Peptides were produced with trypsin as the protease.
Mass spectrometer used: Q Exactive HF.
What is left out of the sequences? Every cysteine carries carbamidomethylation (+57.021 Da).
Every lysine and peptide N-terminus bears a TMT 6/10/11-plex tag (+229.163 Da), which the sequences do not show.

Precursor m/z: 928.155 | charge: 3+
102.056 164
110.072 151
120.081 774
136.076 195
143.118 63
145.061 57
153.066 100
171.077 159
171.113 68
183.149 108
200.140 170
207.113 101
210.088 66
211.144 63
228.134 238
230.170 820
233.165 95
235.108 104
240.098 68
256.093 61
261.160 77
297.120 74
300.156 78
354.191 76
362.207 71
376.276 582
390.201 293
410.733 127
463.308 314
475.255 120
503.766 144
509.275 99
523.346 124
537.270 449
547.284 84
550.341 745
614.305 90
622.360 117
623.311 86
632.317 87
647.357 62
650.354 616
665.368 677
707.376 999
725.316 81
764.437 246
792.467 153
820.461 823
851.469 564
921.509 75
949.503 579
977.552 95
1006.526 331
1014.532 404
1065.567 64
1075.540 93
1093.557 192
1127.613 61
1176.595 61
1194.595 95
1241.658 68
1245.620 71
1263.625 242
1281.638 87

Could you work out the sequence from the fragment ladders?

The uncharged mass of the precursor at m/z 928.155 (3+) is 2781.443 Da.

The y series is read from the C-terminus and starts from water plus a proton (19.018):
y1 376.276: +357.258 = K(+229.16)
y2 463.308: +87.032 = S
y3 550.341: +87.033 = S
y4 665.368: +115.027 = D
y5 764.437: +99.069 = V
y6 851.469: +87.032 = S
y7 1014.532: +163.063 = Y
y8 1127.613: +113.081 = L/I
y9 1241.658: +114.045 = N
Delta (MH+ - last y): 1540.79 = an unresolved gap

b ladder, starting at 1.007 for a proton, read from the N-terminus:
b1 390.201: +389.194 = C(+57.02) with the terminal +229.16
b2 537.270: +147.069 = F
b3 650.354: +113.084 = L/I
b4 707.376: +57.022 = G
b5 820.461: +113.085 = L/I
b6 949.503: +129.042 = E
b7 1006.526: +57.023 = G
b8 1093.557: +87.031 = S
b9 1194.595: +101.038 = T
b10 1281.638: +87.043 = S

b 1281.638 plus y 1241.658 differs from the neutral mass plus two protons by 260.16 = possibly F + L/I (order not shown)

Partial sequence: CFLGLEGSTS<260.16>NLYSVDSSK. Mass does not tell L from I, so L stands for either.

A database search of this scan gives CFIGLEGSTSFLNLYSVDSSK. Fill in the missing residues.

260.16 = FL (calculated 260.152)
The peptide's calculated mass is 2781.430 Da.

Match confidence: high
Peak identities:
ion	m/z
imm. E	102.056
imm. F	120.081
imm. Y	136.076
internal IG-CO	143.118
internal GS	145.061
internal IG	171.113
internal LN-CO	200.140
internal SF-CO	207.113
internal LN	228.134
cleaved tag	230.170
internal FI-CO	233.165
internal SF	235.108
internal FI	261.160
internal GLE	300.156
a1	362.207
y1	376.276
b1	390.201
y2	463.308
a2	509.275
b2	537.270
y3	550.341
a3	622.360
y4-H2O	647.357
b3	650.354
y4	665.368
b4	707.376
y5	764.437
a5	792.467
b5	820.461
y6	851.469
a6	921.509
b6	949.503
b7	1006.526
y7	1014.532
a8	1065.567
b8-H2O	1075.540
b8	1093.557
y8	1127.613
b9-H2O	1176.595
b9	1194.595
y9	1241.658
b10-H2O	1263.625
b10	1281.638